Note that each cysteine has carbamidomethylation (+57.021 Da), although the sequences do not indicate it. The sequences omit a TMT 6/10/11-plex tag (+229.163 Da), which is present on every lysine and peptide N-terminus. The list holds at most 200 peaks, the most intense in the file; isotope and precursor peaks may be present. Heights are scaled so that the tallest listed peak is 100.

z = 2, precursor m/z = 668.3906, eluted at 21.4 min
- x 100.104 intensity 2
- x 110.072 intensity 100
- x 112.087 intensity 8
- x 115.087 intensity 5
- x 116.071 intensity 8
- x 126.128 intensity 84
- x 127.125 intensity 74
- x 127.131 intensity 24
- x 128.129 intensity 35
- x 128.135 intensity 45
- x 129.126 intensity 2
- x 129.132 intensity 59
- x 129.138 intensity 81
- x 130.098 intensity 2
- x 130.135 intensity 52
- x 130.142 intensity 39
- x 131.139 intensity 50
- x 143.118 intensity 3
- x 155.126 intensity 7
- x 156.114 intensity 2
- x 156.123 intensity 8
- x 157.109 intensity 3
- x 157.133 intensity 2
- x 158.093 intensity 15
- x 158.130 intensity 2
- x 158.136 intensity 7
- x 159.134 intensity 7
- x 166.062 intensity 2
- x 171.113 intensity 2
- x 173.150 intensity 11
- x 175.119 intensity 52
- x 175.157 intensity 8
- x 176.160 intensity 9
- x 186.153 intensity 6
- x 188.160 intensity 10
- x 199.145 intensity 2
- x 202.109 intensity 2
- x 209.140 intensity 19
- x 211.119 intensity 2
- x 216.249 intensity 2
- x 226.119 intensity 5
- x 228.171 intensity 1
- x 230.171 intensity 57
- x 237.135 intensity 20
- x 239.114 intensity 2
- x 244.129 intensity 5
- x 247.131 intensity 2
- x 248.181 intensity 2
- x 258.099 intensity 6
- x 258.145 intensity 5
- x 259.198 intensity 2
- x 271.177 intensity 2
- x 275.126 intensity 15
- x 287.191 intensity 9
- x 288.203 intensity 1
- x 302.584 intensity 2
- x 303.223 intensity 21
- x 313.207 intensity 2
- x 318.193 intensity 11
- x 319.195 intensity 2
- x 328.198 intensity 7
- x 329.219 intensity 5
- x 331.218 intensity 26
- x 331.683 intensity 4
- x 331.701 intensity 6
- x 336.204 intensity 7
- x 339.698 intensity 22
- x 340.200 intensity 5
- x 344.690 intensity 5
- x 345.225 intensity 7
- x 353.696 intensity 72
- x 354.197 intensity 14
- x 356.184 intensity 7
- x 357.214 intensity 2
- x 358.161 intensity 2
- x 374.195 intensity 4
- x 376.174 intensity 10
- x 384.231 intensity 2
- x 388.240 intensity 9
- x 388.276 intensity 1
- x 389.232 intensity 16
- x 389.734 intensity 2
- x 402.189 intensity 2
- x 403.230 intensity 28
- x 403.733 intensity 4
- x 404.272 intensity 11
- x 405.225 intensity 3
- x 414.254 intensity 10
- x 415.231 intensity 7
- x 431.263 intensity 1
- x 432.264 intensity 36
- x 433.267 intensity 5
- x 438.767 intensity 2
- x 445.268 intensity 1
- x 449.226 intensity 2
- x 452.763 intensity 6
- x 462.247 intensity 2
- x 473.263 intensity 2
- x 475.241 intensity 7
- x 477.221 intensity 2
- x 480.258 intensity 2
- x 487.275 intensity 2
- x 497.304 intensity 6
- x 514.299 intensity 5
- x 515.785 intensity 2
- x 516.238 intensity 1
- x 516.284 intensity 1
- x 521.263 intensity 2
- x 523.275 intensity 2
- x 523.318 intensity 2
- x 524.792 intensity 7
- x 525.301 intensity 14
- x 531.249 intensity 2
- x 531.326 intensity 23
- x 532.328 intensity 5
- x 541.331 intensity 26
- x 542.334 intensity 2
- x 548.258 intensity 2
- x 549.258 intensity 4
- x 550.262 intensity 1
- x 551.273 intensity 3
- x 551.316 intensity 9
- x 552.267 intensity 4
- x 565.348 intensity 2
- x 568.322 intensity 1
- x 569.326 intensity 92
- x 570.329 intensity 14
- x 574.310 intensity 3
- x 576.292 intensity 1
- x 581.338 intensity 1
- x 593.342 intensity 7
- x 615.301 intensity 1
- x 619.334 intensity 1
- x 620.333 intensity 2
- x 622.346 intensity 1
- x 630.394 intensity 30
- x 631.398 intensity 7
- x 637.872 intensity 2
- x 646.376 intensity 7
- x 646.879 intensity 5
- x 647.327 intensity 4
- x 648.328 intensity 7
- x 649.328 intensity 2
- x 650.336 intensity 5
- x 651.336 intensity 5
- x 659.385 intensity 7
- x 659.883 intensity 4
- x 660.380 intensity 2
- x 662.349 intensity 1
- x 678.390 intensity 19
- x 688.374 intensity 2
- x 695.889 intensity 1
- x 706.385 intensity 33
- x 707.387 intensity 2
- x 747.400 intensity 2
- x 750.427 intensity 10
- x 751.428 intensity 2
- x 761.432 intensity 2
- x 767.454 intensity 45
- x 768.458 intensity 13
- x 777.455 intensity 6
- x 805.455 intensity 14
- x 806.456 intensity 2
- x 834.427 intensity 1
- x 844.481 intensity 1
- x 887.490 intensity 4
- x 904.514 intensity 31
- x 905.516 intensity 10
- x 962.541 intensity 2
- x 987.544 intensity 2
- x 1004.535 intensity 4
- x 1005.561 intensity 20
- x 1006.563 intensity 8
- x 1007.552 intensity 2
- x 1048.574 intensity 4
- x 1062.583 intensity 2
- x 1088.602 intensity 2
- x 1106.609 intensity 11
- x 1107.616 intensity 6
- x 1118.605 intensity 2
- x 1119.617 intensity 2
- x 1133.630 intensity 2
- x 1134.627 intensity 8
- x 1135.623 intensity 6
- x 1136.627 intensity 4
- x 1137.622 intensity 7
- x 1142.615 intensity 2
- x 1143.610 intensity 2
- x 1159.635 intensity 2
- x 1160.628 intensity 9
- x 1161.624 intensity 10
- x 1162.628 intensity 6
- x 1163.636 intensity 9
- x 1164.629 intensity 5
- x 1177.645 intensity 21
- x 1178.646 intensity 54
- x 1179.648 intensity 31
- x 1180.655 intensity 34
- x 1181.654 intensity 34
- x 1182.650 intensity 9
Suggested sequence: TTHHVVSGLR
Confidence: very strong
Runners-up: none found
Modified residues: only the fixed ones | Elemental formula: C55[13C]4H99N18[15N]O16 | Calculated monoisotopic mass: 1334.7622 Da | Share of listed intensity explained: 68% | Backbone bonds with an ion: 9 of 9 | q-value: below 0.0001 | Source protein: Titin (Ttn, A2ASS6) | Species: Mus musculus | Measured neutral mass: 1334.767 Da
Assignments:
110.07 H immonium
112.09 R-NH3 immonium
126.13 reporter ion
127.13 reporter ion
127.13 reporter ion
128.13 reporter ion
128.14 reporter ion
129.13 reporter ion
129.13 reporter ion
129.14 reporter ion
130.14 reporter ion
130.14 reporter ion
131.14 reporter ion
143.12 int(GL-CO)
157.11 y1-H2O
158.09 y1-NH3
171.11 int(GL)
175.12 y1
199.15 int(VV)
209.14 int(HV-CO)
211.12 int(TH-CO)
226.12 int(VSG-H2O)
230.17 whole tag
237.14 int(HV)
239.11 int(TH)
244.13 int(VSG)
247.13 int(HH-CO)
258.15 int(SGL)
271.18 y2-NH3
275.13 int(HH)
288.20 y2
303.22 a1
328.20 y3-NH3
331.22 b1
336.20 int(HVV)
345.23 y3
357.21 int(VSGL)
358.16 int(THH-H2O)
374.20 int(HHV)
376.17 int(THH)
384.23 y7^2
403.23 b5^2
403.73 b5^2 13C
404.27 a2
414.25 b2-H2O
415.23 y4-NH3
432.26 b2
433.27 b2 13C
452.76 b6^2
473.26 int(HHVV)
475.24 int(THHV)
487.28 b7-H2O^2
514.30 y5-NH3
515.79 b8-H2O^2
516.28 b8-H2O^2 13C
524.79 b8^2
531.33 y5
532.33 y5 13C
541.33 a3
542.33 a3 13C
551.32 b3-H2O
569.33 b3
570.33 b3 13C
581.34 b9^2
630.39 y6
631.40 y6 13C
659.39 precursor-H2O^2
659.88 precursor-H2O^2 13C
660.38 precursor-H2O^2 13C2
678.39 a4
688.37 b4-H2O
706.39 b4
707.39 b4 13C
750.43 y7-NH3
751.43 y7-NH3 13C
767.45 y7
768.46 y7 13C
777.46 a5
805.46 b5
806.46 b5 13C
887.49 y8-NH3
904.51 b6
905.52 b6 13C
987.54 y9-H2O
1005.56 y9
1006.56 y9 13C
1048.57 b8

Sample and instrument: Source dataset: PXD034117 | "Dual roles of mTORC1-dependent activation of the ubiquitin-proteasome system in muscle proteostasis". Sample organism: Mus musculus. Sample details: material: skeletal muscle. The digesting enzyme was trypsin. Instrument = Q Exactive HF.